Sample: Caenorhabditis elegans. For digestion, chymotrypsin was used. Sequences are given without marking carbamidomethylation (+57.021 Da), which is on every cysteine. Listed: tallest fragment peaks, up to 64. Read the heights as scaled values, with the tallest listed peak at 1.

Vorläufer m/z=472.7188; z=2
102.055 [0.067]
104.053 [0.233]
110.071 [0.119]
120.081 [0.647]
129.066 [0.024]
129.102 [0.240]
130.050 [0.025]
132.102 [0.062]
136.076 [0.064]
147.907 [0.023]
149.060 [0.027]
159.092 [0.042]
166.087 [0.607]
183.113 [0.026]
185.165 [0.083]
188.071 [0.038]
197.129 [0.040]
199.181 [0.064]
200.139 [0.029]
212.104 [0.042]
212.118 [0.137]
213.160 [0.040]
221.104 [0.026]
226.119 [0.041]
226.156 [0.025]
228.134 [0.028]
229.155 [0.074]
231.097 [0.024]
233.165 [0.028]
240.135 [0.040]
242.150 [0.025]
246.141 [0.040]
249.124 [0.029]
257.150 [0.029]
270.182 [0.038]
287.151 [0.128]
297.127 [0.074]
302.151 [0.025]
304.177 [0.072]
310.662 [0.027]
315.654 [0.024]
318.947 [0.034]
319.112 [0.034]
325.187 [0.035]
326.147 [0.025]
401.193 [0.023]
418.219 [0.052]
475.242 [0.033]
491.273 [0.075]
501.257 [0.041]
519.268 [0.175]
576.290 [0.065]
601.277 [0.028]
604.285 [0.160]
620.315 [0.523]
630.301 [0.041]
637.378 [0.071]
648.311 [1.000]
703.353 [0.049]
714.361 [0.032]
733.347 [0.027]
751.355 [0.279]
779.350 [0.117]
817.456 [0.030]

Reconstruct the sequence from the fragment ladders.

The neutral mass of the precursor (m/z 472.7188, 2+) is 943.423 Da.

We read the b series from the N-terminus, starting from a proton (1.007):
b2 304.177: +303.170 = a gap, perhaps F + R
b3 418.219: +114.042 = N
b4 519.268: +101.049 = T
b5 648.311: +129.043 = E
b6 779.350: +131.039 = M
Delta (MH+ - H2O - last b): 147.07 = F

These steps get as far as (303.170 Da)NTEMF, leaving the gaps open.

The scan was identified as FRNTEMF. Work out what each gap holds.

303.170 Da is FR, whose residues add up to 303.170.
Whole peptide: calculated 943.422 Da, measured 943.423.

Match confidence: secure
Interpreted peaks: {"imm E": 102.055, "imm M": 104.053, "imm F": 120.081, "y1": 166.087, "int. TE": 231.097, "b2-17": 287.151, "y2": 297.127, "b2": 304.177, "b5-18^2+": 315.654, "b3-17": 401.193, "b3": 418.219, "a4": 491.273, "b4-18": 501.257, "b4": 519.268, "a5": 620.315, "b5-18": 630.301, "b5": 648.311, "a6": 751.355, "b6": 779.350}